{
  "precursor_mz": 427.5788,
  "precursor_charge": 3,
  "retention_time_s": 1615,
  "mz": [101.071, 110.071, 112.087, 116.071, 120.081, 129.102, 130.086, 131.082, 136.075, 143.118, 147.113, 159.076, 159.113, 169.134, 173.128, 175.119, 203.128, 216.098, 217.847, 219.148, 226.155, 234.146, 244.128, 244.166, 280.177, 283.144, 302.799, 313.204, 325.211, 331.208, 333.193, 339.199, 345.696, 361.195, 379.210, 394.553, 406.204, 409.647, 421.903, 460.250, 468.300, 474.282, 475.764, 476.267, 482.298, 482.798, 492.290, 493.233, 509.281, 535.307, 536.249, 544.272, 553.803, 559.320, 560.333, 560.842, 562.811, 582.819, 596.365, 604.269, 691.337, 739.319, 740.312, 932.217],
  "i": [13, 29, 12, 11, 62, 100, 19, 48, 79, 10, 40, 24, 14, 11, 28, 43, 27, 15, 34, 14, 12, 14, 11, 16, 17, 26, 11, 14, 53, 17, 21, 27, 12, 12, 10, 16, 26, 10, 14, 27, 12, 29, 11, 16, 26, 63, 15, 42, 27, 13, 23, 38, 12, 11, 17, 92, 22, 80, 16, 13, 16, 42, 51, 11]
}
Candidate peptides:
* VFRRYVEVGR (98%)
Monoisotopic mass: 1279.7149 Da | Bonds covered: 6 of 9 | Observed mass: 1279.715 Da | Residues whose order the peaks leave open: F2-R4, V8-G9
Peak assignments: {"112.087": "imm(R-NH3)", "120.081": "imm(F)", "136.075": "imm(Y)", "175.119": "y1", "219.148": "a2", "280.177": "b4^2+", "331.208": "y3", "394.553": "y9^3+", "421.903": "parent-NH3^3+", "460.250": "y4", "475.764": "b7^2+", "509.281": "y8-NH3^2+", "553.803": "b9^2+", "559.320": "y5", "582.819": "y9-NH3^2+"}

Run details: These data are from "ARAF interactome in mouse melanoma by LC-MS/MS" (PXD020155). The sample under study is from Mus musculus. The sample: strain: NRAS-mutated mouse melanoma cells; material: cultured melanoma cells; medium: HAM F-12 with 10% fetal bovine serum; extract: anti-ARAF immunoprecipitation, on-bead tryptic digest. The protease used was trypsin. Mass spectrometer: Q Exactive HF-X. Fragmentation method: HCD.